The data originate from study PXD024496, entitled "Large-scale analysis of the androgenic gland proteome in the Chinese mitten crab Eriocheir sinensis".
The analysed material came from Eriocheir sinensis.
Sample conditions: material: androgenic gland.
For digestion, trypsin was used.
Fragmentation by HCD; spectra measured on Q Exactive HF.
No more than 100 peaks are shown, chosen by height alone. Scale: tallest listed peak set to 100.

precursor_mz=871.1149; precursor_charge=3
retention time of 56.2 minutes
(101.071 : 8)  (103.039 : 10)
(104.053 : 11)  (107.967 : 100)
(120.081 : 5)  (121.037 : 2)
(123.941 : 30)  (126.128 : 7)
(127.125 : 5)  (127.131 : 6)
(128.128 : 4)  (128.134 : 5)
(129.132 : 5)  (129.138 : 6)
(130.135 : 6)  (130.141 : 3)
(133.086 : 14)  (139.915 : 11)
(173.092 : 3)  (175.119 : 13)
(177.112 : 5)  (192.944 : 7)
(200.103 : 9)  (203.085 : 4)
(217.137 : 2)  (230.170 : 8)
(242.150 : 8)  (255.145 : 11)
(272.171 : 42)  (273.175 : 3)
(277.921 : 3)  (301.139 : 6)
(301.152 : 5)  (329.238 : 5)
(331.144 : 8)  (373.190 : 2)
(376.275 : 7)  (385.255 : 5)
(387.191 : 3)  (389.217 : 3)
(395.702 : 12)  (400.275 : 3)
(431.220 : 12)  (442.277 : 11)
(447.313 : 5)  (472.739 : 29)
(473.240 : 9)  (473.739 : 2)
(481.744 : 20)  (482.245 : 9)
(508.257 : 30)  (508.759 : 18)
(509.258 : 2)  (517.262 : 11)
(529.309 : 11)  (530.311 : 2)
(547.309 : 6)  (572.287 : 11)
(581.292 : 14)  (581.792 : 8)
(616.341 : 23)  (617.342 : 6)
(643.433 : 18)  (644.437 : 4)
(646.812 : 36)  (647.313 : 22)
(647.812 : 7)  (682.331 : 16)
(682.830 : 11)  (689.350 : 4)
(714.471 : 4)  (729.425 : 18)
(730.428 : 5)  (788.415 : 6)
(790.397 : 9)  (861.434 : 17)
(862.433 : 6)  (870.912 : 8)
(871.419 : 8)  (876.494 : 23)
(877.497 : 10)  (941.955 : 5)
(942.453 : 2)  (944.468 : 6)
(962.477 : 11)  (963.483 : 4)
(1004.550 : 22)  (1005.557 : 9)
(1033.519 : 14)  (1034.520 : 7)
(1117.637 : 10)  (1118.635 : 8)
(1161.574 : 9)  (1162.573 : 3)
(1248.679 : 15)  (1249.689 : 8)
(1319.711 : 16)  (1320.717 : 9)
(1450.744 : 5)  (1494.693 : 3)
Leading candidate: [+229.1629]-DMNVVSNASC[+57.0215]TTNC[+57.0215]LAPVAK[+229.1629] at M+1 (tentative, 40%); or none of these (tentative, 60%)
Measured neutral mass: 2610.323 Da (M+1 peak)
Labelled peaks: 376.28 y1, 447.31 y2, 643.43 y4, 714.47 y5, 689.35 b4, 788.42 b5, 104.05 imm(M), 230.17 intact tag, 126.13 reporter ion, 127.13 reporter ion, 127.13 reporter ion, 128.13 reporter ion, 128.13 reporter ion, 129.13 reporter ion, 129.14 reporter ion, 130.14 reporter ion, 130.14 reporter ion, 644.44 y4 M+1